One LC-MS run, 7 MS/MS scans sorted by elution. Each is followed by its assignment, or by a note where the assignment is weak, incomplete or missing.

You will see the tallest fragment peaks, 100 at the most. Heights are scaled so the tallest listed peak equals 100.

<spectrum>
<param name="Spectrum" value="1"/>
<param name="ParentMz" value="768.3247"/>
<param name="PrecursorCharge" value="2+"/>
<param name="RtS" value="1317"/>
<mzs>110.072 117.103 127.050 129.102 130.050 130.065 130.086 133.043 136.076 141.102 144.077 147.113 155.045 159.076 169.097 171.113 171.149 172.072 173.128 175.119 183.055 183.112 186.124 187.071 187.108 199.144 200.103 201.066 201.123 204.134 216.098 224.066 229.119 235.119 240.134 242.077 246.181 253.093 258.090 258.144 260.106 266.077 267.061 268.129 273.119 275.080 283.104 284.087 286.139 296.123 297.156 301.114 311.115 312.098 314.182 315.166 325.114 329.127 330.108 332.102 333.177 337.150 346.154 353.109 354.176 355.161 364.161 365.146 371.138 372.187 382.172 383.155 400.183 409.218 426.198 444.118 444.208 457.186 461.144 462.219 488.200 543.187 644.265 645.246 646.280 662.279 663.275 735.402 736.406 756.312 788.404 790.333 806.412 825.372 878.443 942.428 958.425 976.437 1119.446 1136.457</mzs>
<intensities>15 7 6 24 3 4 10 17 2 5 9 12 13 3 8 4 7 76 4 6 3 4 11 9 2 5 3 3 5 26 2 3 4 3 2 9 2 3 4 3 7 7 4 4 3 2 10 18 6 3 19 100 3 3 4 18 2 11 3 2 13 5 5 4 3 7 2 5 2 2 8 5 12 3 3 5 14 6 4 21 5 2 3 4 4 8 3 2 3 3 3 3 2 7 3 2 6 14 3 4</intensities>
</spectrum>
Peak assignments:
147.113  y1 +K
204.134  y2 +G
333.177  y3 +E
462.219  y4 +E
976.437  y8
1136.457  y9 +C(cam)
172.072  b2 +NG
301.114  b3 +E
400.183  b4 +V
129.102  y1-H2O
130.086  y1-NH3
186.124  y2-H2O
187.108  y2-NH3
315.166  y3-H2O
444.208  y4-H2O
662.279  y5-H2O
790.333  y6-H2O
958.425  y8-H2O
1119.446  y9-NH3
155.045  b2-NH3
283.104  b3-H2O
284.087  b3-NH3
382.172  b4-H2O
383.155  b4-NH3
543.187  b5-NH3
144.077  a2
273.119  a3
372.187  a4
141.102  PA-CO internal
159.076  GE-CO internal
169.097  PA internal
187.071  GE internal
200.103  AQ internal
201.123  EV-CO internal
229.119  EV internal
258.090  C(cam)P internal
260.106  VC(cam) internal
268.129  GEV-H2O internal
286.139  GEV internal
297.156  PAQ internal
329.127  C(cam)PA internal
457.186  C(cam)PAQ internal
644.265  PAQW(diox)E internal
133.043  C(cam) immonium
ID: NGEVC(cam)PAQW(diox)EEGK
Match confidence: very likely
Mass error: -0.6 ppm
Explained intensity: 72%
Source protein: Thioredoxin peroxidase (VSAL_I2441, B6EK71)
Precursor neutral mass: 1534.635 Da

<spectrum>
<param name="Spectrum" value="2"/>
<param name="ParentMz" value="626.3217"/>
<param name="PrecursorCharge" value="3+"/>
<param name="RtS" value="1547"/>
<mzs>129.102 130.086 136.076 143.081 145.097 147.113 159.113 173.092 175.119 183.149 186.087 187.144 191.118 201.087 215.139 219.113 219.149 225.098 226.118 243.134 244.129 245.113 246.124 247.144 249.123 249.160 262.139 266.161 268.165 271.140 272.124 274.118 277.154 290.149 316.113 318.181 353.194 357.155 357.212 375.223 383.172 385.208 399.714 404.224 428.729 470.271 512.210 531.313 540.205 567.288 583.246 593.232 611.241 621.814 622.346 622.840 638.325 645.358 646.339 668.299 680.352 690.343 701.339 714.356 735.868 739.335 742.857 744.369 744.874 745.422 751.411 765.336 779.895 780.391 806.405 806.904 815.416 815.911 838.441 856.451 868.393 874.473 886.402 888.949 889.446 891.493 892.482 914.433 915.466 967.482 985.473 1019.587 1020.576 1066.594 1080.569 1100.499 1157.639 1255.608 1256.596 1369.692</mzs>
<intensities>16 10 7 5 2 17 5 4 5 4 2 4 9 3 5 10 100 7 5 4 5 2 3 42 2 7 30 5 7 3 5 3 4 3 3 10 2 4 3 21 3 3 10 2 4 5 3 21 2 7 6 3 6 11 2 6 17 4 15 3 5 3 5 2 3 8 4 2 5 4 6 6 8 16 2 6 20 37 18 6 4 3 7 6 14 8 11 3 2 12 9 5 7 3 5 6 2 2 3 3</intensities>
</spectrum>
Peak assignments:
147.113  y1 +K
262.139  y2 +D
375.223  y3 +L
531.313  y5 +GV
266.161  y5²⁺
646.339  y6 +N(deam)
745.422  y7 +V
892.482  y8 +F
1020.576  y9 +K
1157.639  y10 +H
622.840  y11²⁺ +S
680.352  y12²⁺ +D
744.874  y13²⁺ +E
780.391  y14²⁺ +A
815.911  y15²⁺ +A
889.446  y16²⁺ +F
247.144  b2 +VF
318.181  b3 +A
985.473  b9
129.102  y1-H2O
130.086  y1-NH3
244.129  y2-H2O
245.113  y2-NH3
357.212  y3-H2O
874.473  y8-H2O
735.868  y13-H2O²⁺
806.904  y15-H2O²⁺
967.482  b9-H2O
742.857  b14-H2O²⁺
219.149  a2
143.081  AA internal
173.092  AE-CO internal
191.118  FA-CO internal
201.087  AE internal
219.113  FA internal
225.098  SH internal
272.124  AAE internal
290.149  FAA internal
316.113  AED internal
353.194  SHK internal
385.208  N(deam)GVL internal
ID: VFAAEDSHKFVN(deam)GVLDK
Match confidence: near certain
Mass error: +3.5 ppm
Explained intensity: 62%
Source protein: Transcription antitermination protein NusB (nusB, B6EIA0)
Precursor neutral mass: 1875.943 Da

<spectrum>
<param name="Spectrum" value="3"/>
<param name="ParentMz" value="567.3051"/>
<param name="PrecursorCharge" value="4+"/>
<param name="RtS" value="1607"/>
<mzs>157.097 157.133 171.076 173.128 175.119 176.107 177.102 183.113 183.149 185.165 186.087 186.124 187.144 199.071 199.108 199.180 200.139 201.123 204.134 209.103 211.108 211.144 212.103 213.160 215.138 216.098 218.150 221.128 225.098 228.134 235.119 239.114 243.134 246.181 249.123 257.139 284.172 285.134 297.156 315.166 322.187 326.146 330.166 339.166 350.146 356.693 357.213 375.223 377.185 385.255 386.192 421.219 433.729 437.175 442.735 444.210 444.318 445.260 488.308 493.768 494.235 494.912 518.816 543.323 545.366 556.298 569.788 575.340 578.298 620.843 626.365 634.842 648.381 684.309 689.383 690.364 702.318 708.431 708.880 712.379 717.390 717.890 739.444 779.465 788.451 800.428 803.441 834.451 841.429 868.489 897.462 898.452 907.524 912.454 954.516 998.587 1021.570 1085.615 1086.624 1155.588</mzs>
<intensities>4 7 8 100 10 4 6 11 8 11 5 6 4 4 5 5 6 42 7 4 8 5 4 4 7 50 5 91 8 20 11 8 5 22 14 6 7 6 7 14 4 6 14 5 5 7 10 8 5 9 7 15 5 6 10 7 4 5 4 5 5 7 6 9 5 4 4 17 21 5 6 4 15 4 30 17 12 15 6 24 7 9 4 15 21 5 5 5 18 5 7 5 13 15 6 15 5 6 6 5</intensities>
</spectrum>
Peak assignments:
284.172  y2 +HK
712.379  y6
356.693  y6²⁺
897.462  y8 +GQ
216.098  b2 +TN
315.166  b3 +V
1155.588  b11
578.298  b11²⁺
634.842  b12²⁺ +I
648.381  y6-CH4SO
199.071  b2-NH3
297.156  b3-H2O
569.788  b11-NH3²⁺
ID: TNVPHIHAIGDIVGQPM(ox)LAHK selected as M+2
Match confidence: likely
Precursor neutral mass: 2265.191 Da (M+2 peak)

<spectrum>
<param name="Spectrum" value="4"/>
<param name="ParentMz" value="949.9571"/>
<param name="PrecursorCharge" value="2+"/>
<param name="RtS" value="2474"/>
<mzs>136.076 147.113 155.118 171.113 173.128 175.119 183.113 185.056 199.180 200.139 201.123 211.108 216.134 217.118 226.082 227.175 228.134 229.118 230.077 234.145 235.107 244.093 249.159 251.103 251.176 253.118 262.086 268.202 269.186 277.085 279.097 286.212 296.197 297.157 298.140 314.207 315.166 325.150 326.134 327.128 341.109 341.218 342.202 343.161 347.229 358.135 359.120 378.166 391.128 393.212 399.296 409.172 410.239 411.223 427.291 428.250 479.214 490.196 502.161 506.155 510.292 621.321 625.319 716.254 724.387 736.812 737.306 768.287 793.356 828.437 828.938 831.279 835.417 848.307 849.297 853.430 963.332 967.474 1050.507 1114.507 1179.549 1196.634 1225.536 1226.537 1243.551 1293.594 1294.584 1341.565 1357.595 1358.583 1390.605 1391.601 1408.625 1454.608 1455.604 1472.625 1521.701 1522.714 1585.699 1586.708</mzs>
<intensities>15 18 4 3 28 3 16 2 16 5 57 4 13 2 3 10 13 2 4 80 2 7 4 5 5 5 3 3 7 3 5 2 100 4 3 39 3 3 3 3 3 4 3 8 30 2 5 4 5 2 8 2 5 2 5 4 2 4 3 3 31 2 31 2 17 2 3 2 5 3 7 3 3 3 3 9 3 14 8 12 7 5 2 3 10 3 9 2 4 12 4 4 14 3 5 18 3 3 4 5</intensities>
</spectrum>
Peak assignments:
147.113  y1 +K
234.145  y2 +S
347.229  y3 +I
510.292  y4 +Y
625.319  y5 +D
724.387  y6 +V
853.430  y7 +E
967.474  y8 +N
1114.507  y9 +M(ox)
1243.551  y10 +E
1358.583  y11 +N(deam)
1472.625  y12 +N
736.812  y12²⁺
1585.699  y13 +L
793.356  y13²⁺
201.123  b2 +IS
314.207  b3 +I
427.291  b4 +L
216.134  y2-H2O
217.118  y2-NH3
835.417  y7-H2O
1050.507  y9-CH4SO
1179.549  y10-CH4SO
1225.536  y10-H2O
1294.584  y11-CH4SO
1408.625  y12-CH4SO
1454.608  y12-H2O
1455.604  y12-NH3
1521.701  y13-CH4SO
183.113  b2-H2O
296.197  b3-H2O
173.128  a2
286.212  a3
399.296  a4
199.180  IL-CO internal
200.139  LN-CO internal
211.108  EV-H2O internal
226.082  NE-H2O internal
227.175  IL internal
228.134  LN internal
229.118  EV internal
230.077  NN(deam) internal
244.093  NE internal
251.103  DY-CO internal
262.086  M(ox)N internal
277.085  EM(ox) internal
279.097  DY internal
341.109  NN(deam)E-H2O internal
341.218  ILN internal
343.161  LNN(deam) internal
359.120  NN(deam)E internal
378.166  VDY internal
391.128  EM(ox)N internal
428.250  SILN internal
479.214  DYIS internal
490.196  M(ox)NEV internal
506.155  NN(deam)EM(ox) internal
136.076  Y immonium
1226.537  y10-H2O isotope
1522.714  y13-CH4SO isotope
1586.708  y13 isotope
ID: ISILNN(deam)EM(ox)NEVDYISK
Match confidence: likely
Runners-up: ISILN(deam)NEM(ox)NEVDYISK (long shot)
Source protein: Exported protein, putative phage protein (VSAL_I1922, B6EGM7)
Precursor neutral mass: 1897.900 Da

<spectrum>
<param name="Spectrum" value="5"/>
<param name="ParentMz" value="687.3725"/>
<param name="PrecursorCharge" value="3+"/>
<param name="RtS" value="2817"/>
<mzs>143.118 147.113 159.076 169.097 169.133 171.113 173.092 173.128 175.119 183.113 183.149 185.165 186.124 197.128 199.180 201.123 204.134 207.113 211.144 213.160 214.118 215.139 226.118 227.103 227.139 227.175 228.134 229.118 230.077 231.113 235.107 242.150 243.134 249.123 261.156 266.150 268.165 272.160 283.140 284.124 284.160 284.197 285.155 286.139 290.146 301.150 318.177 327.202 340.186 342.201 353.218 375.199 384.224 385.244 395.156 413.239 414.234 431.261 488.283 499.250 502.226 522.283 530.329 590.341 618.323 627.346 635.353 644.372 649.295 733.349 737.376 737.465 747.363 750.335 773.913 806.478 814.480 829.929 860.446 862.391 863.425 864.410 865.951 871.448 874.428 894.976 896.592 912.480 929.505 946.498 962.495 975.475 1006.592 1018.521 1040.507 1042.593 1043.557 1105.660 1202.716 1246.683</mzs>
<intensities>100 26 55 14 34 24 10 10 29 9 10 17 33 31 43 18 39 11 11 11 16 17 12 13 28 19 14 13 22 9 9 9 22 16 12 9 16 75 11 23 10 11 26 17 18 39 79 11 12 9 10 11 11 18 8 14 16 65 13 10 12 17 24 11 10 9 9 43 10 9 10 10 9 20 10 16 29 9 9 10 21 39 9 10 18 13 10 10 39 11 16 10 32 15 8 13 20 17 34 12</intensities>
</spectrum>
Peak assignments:
147.113  y1 +K
204.134  y2 +G
318.177  y3 +N
431.261  y4 +I
530.329  y5 +V
644.372  y6 +N
814.480  y8 +GL
929.505  y9 +D
1042.593  y10 +L
1246.683  y12 +GF
773.913  y14²⁺ +DK(cam)
894.976  y16²⁺ +LE
159.076  b2 +SA
272.160  b3 +L
385.244  b4 +L
871.448  b8
1018.521  b9 +F
186.124  y2-H2O
301.150  y3-NH3
414.234  y4-NH3
627.346  y6-NH3
912.480  y9-NH3
829.929  y15-NH3²⁺
285.155  GLN internal
286.139  LDG internal
327.202  LNV internal
384.224  GLNV internal
ID: SALLEDK(cam)GFLDGLNVINGK
Match confidence: likely
Runners-up: SALLED(cam)KGFLDGLNVINGK (long shot)
Precursor neutral mass: 2059.096 Da

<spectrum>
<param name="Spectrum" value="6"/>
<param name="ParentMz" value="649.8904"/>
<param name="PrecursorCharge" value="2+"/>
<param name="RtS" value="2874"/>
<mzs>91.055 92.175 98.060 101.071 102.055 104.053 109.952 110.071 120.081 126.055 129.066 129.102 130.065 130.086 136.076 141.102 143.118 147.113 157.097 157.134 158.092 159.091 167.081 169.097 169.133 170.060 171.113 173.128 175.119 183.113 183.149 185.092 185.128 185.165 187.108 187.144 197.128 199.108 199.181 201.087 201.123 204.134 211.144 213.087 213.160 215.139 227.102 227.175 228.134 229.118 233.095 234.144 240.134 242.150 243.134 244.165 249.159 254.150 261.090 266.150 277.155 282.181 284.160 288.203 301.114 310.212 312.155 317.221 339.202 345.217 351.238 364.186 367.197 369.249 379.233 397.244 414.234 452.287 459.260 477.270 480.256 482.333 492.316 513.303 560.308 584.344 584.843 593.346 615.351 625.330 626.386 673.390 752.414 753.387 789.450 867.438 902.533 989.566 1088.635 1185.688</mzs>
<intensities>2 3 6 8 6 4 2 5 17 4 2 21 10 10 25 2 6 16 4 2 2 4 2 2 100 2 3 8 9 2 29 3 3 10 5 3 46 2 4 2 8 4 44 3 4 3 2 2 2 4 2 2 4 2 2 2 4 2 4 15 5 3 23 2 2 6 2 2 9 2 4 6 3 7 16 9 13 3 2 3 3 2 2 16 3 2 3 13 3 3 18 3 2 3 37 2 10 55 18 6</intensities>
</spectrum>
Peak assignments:
147.113  y1 +K
317.221  y3 +GI
414.234  y4 +N(-nh3)
513.303  y5 +V
626.386  y6 +L
789.450  y7 +Y
902.533  y8 +I
989.566  y9 +S
1088.635  y10 +V
1185.688  y11 +P
593.346  y11²⁺
211.144  b2 +IP
310.212  b3 +V
397.244  b4 +S
673.390  b6 +IY
129.102  y1-H2O
130.086  y1-NH3
584.344  y11-H2O²⁺
379.233  b4-H2O
492.316  b5-H2O
183.149  a2
369.249  a4
143.118  GI-CO internal
169.097  VS-H2O internal
169.133  PV-CO internal
171.113  GI internal
173.128  SI-CO internal
183.113  SI-H2O internal
185.165  LV-CO internal
187.108  VS internal
197.128  PV internal
201.123  SI internal
213.160  LV internal
249.159  IY-CO internal
266.150  PVS-H2O internal
277.155  IY internal
284.160  PVS internal
364.186  SIY internal
367.197  LVN(-nh3)G internal
477.270  SIYL internal
560.308  PVSIY internal
136.076  Y immonium
584.843  y11-H2O²⁺ isotope
ID: IPVSIYLVN(-nh3)GIK
Match confidence: likely
Precursor neutral mass: 1297.766 Da

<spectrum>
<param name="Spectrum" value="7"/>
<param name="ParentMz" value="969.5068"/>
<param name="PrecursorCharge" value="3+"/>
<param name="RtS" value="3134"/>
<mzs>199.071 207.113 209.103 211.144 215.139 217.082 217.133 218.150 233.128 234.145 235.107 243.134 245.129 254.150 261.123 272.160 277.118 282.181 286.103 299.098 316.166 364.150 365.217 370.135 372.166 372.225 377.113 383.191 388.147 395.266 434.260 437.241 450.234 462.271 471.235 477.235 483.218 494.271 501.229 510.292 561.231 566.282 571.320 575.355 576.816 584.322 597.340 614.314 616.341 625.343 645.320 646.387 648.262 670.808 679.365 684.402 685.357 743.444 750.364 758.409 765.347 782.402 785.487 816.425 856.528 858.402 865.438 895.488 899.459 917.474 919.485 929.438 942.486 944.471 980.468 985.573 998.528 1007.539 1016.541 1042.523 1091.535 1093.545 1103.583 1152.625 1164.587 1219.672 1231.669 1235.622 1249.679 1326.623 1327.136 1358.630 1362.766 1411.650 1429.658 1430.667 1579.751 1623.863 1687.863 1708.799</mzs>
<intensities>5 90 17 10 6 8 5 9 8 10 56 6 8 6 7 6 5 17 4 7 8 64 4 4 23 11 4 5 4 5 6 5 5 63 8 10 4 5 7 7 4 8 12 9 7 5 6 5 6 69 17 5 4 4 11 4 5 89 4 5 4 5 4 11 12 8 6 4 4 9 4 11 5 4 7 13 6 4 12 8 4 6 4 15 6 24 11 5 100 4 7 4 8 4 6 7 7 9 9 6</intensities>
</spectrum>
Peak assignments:
234.145  y2 +SK
434.260  y4 +TV
571.320  y5 +H
684.402  y6 +I
942.486  y8 +EE
1152.625  y10 +PL
576.816  y10²⁺
1249.679  y11 +P
625.343  y11²⁺
1362.766  y12 +L
272.160  b3 +ALS
561.231  b5 +EC(cam)
648.262  b6 +S
858.402  b8 +PL
929.438  b9 +A
1042.523  b10 +I
1358.630  b14
1429.658  b15 +A
1231.669  y11-H2O
616.341  y11-H2O²⁺
254.150  b3-H2O
383.191  b4-H2O
1411.650  b15-H2O
282.181  PLA internal
377.113  SEC(cam) internal
395.266  PLAI internal
437.241  PPLE internal
510.292  PLAIN(deam) internal
566.282  PPLEE internal
679.365  PPLEEI internal
1430.667  b15 isotope
ID: ALSEC(cam)SPLAIN(deam)GSGALLPPLEEIHTVSK selected as M+2
Match confidence: very likely
Explained intensity: 32%
Source protein: NAD-dependent malic enzyme (maeA, B6EK11)
Precursor neutral mass: 2905.499 Da (M+2 peak)

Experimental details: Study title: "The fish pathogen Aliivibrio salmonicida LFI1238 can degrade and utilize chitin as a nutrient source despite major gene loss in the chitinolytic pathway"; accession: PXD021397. Species: Aliivibrio salmonicida LFI1238. The study tests whether the fish pathogen Aliivibrio salmonicida LFI1238 can degrade and use chitin despite gene decay in its chitinolytic pathway. Proteomics was done on cultures grown on beta-chitin as the sole carbon source, split into supernatant, cell pellet and substrate-bound fractions, to detect the chitinase and lytic polysaccharide monooxygenases. Enzymatic digestion was performed using trypsin. Instrument: Q Exactive; fragmentation: HCD.